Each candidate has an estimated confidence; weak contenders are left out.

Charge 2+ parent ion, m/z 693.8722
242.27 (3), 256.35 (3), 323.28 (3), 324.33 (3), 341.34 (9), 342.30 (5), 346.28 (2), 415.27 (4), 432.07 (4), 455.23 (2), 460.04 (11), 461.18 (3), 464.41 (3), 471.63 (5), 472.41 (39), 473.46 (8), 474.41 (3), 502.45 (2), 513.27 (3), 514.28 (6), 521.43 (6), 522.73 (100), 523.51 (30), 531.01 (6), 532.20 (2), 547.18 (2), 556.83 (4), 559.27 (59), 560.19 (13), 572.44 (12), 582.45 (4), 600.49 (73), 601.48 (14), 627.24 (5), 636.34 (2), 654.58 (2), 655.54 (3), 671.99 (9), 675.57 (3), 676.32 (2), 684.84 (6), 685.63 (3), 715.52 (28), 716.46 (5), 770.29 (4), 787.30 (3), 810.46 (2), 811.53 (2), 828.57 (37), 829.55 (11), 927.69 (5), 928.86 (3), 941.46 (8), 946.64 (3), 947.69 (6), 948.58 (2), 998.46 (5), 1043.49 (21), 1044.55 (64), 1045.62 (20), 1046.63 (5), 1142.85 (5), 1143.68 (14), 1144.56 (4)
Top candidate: [Gln->pyro-Glu]-QYANVLDKPLSR - 99%
Modified residues: cyclisation to pyroglutamate on the N-terminus
Formula: C62H99N17O19
Calculated monoisotopic mass: 1385.7303 Da
Backbone bonds with an ion: 6 of 11
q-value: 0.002
Taxon: Oryza sativa
Order not fixed by the main ion series: Q1-A3, P9-R12
Peak annotations: b3 (346.28); y4-NH3 (455.23); y8^2+ (464.41); y4 (472.41); y4 M+1 (473.46); y9^2+ (521.43); b5 (559.27); b5 M+1 (560.19); y5-H2O (582.45); y5 (600.49); y5 M+1 (601.48); y6 (715.52); y6 M+1 (716.46); b7 (787.30); y7-H2O (810.46); y7-NH3 (811.53); y7 (828.57); y7 M+1 (829.55); y8 (927.69); y8 M+1 (928.86)

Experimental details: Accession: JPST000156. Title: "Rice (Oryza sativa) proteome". Sample origin: Oryza sativa. Sample details: material: undifferentiated cultured cells; extract: tryptic digest. Proteins were subjected to digestion with trypsin. Instrument used: LTQ Orbitrap. MS2 resolution: low (0.5 m/z tolerance).